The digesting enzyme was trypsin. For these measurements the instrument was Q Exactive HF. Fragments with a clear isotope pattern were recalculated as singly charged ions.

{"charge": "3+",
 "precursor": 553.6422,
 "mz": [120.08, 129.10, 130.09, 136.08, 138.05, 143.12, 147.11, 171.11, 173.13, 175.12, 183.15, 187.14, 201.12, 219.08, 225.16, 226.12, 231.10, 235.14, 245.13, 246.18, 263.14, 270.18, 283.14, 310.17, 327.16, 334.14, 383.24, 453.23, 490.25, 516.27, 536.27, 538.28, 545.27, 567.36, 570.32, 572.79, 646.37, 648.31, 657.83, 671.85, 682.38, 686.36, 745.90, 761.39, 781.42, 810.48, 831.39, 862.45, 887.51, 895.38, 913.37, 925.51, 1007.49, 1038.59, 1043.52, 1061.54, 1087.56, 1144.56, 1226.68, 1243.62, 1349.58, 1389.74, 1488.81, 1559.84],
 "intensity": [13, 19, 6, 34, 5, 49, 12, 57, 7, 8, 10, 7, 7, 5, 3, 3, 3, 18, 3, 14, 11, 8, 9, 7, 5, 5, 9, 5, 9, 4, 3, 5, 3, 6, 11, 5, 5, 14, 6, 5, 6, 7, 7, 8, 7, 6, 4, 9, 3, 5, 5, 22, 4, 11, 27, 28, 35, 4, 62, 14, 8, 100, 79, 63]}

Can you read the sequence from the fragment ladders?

Neutral precursor mass: 1657.905 Da, from m/z 553.6422 at charge 3+.

Stepping through the y ions from the C-terminus, beginning from water plus a proton (19.018):
y1 147.11: +128.09 = K
y2 246.18: +99.07 = V
y3 383.24: +137.06 = H
y5 567.36: +184.12 = a gap, perhaps A + L/I
y6 682.38: +115.02 = D
y7 810.48: +128.10 = K
y8 925.51: +115.03 = D
y9 1038.59: +113.08 = L/I
y11 1226.68: +188.09 = a gap, perhaps S + T
y12 1389.74: +163.06 = Y
y13 1488.81: +99.07 = V
y14 1559.84: +71.03 = A
Remainder from the last y ion to MH+: 99.07 = V

b-ion ladder, read starting at the N-terminus, from a single proton (1.007):
b2 171.11: +170.10 = a gap, perhaps A + V, or G + L/I
b3 270.18: +99.07 = V

Partial sequence: VAVY[188.09]LDKD[184.12]HVK. Mass does not tell L from I, so L stands for either.

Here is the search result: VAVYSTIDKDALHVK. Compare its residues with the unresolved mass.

188.09: ST, 188.080 by calculation
184.12: AL, 184.121 by calculation
Total: 1657.904 Da calculated, 1657.905 Da from the precursor.

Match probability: 0.99
Peaks accounted for:
1389.74,y12
1488.81,y13
1559.84,y14
1226.68,y11
171.11,b2
143.12,a2
136.08,immonium Y
925.51,y8
129.10,y1-H2O
235.14,int. VY-CO
246.18,y2
147.11,y1
263.14,int. VY
1038.59,y9
570.32,y10++
383.24,y3
270.18,b3
686.36,y12-H2O++
810.48,y7
130.09,y1-NH3
567.36,y5
682.38,y6